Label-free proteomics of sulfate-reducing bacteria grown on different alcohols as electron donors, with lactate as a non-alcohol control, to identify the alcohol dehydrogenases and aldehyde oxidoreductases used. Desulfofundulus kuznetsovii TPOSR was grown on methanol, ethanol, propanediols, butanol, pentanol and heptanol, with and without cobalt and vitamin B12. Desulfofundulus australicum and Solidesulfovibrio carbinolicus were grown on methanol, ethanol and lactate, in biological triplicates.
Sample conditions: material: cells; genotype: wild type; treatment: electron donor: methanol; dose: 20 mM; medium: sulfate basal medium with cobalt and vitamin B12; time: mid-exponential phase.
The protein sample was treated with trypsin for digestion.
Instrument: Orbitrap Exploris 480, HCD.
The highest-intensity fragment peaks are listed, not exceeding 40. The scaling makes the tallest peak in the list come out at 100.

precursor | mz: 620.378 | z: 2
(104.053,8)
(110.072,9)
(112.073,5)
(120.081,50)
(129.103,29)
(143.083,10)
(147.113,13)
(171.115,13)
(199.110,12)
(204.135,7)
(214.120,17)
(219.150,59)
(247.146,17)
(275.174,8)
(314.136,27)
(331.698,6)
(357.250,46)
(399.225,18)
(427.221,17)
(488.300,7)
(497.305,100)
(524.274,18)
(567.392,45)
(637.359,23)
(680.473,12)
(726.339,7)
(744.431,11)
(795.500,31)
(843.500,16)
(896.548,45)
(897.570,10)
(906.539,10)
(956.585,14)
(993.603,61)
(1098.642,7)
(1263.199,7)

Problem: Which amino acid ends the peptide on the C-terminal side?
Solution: Lysine, i.e. K.

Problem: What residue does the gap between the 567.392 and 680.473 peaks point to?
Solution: Observed 113.081, residue mass 113.084, matched to leucine or isoleucine (L/I).

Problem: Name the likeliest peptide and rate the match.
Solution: FVPTDIPIPLK, 0.99

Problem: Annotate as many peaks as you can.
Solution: {"120.081": "F immonium", "129.103": "y1-H2O", "147.113": "y1", "171.115": "int. PT-CO", "199.110": "int. PT", "219.150": "a2", "247.146": "b2", "314.136": "int. PTD", "357.250": "y3", "427.221": "int. PTDI", "488.300": "y9-H2O++", "497.305": "y9++", "524.274": "int. PTDIP", "567.392": "y5", "637.359": "int. PTDIPI", "680.473": "y6", "795.500": "y7", "896.548": "y8", "993.603": "y9"}

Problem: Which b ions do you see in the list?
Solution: b2.

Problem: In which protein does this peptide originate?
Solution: Type III pantothenate kinase (coaX, A0A4P6HQP7, Solidesulfovibrio carbinolicus), residues 88 to 98.

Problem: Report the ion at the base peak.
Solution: m/z 497.305 is y9++: the last 9 residues (PTDIPIPLK), charge 2+.

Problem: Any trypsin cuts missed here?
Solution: The peptide contains none.